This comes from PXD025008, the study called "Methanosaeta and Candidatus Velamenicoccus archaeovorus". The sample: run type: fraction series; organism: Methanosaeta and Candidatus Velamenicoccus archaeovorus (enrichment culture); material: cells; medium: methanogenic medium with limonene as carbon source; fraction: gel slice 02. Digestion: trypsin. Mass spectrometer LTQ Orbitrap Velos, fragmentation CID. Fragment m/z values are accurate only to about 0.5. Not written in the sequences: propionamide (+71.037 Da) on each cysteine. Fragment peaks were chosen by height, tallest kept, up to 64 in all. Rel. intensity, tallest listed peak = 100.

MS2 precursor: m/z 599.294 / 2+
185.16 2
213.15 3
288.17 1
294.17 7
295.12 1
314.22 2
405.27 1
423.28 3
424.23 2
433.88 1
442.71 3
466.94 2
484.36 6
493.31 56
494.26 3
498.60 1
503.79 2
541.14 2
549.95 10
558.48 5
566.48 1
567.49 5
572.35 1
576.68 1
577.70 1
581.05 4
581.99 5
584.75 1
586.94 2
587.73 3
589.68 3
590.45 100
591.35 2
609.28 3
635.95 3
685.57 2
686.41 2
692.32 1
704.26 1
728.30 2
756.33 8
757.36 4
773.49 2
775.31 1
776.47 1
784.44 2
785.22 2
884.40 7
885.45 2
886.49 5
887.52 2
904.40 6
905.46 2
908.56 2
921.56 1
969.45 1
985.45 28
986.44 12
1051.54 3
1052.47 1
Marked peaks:
y2	294.17
y3	423.28
y4	494.26
y5	609.28
y6	756.33
y7	884.40
y7++	442.71
y8	985.45
y8++	493.31
y9++	549.95
b2	213.15
b3	314.22
b8	904.40
b9	1051.54
b6-H2O	686.41
b8-H2O	886.49
a2	185.16
precursor-H2O++	590.45
y7 M+1	885.45
b8-H2O M+1	887.52
b8 M+1	905.46
y8 M+1	986.44
b9 M+1	1052.47
Candidate: VLTQM[Oxidation]DAEFK [0.99]
Molecular formula: C52H84N12O18S | Theoretical neutral mass: 1196.5747 Da | Bonds covered: 9 of 9 | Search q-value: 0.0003 | Stretches of unproven order: none